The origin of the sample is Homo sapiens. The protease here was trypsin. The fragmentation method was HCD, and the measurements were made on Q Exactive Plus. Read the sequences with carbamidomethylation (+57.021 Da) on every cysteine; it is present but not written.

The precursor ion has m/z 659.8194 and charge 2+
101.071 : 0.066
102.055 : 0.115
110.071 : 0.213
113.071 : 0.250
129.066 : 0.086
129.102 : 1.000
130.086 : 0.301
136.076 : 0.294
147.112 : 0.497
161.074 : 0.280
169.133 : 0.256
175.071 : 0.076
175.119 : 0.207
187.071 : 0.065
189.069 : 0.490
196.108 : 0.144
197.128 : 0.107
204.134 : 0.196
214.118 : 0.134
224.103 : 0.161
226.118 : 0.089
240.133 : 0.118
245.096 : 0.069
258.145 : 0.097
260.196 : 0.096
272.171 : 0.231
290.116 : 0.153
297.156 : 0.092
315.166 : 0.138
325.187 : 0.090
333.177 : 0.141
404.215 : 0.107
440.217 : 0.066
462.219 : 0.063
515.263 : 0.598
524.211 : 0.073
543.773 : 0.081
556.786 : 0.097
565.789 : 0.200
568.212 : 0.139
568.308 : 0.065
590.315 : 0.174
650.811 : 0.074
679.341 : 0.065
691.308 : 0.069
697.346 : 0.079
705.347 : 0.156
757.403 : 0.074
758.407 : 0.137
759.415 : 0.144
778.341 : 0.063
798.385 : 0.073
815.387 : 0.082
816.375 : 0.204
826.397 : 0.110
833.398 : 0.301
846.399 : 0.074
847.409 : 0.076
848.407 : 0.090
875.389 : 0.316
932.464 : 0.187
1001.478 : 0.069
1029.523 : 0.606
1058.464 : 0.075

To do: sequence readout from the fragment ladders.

Precursor m/z 659.8194, charge 2+, neutral mass 1317.624 Da.

The y ladder begins at 19.018 (water plus a proton) and is read from the C-terminus:
y1 147.112: +128.094 = K
y2 204.134: +57.022 = G
y3 333.177: +129.043 = E
y4 462.219: +129.042 = E
y5 590.315: +128.096 = K
y6 705.347: +115.032 = D
y7 833.398: +128.051 = Q
y8 932.464: +99.066 = V
y9 1029.523: +97.059 = P
What is left from the last y ion to MH+: 289.11 = a stretch of undetermined residues

b ions: N-terminus first, starting mass one proton (1.007):
b2 189.069: +188.062 = tentatively G + M, or S + T, order unknown
b3 290.116: +101.047 = T

These steps get as far as [188.062]TPVQDKEEGK, leaving the gaps open.

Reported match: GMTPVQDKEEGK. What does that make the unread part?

GM weighs 188.062, for the gap of 188.062.
Calculated mass 1317.623 Da; observed 1317.624 Da.

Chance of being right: 99%
Fragment annotation:
- y1-H2O, 129.102
- y9, 1029.523
- y9++, 515.263
- y1, 147.112
- b2, 189.069
- y1-NH3, 130.086
- y7, 833.398
- a2, 161.074
- PV-CO internal, 169.133
- y7-NH3, 816.375
- y10++, 565.789
- y2, 204.134
- y8, 932.464
- y5, 590.315
- y6, 705.347
- b3, 290.116
- y3, 333.177
- y3-H2O, 315.166
- KE-H2O internal, 240.133
- imm E, 102.055
- PV internal, 197.128
- y10-H2O++, 556.786
- KE internal, 258.145
- PVQ internal, 325.187
- y7-H2O, 815.387
- PVQDKE internal, 697.346
- prec-H2O++, 650.811
- imm Q, 101.071
- PVQD internal, 440.217
- EG internal, 187.071
- PVQDK internal, 568.308
- y4, 462.219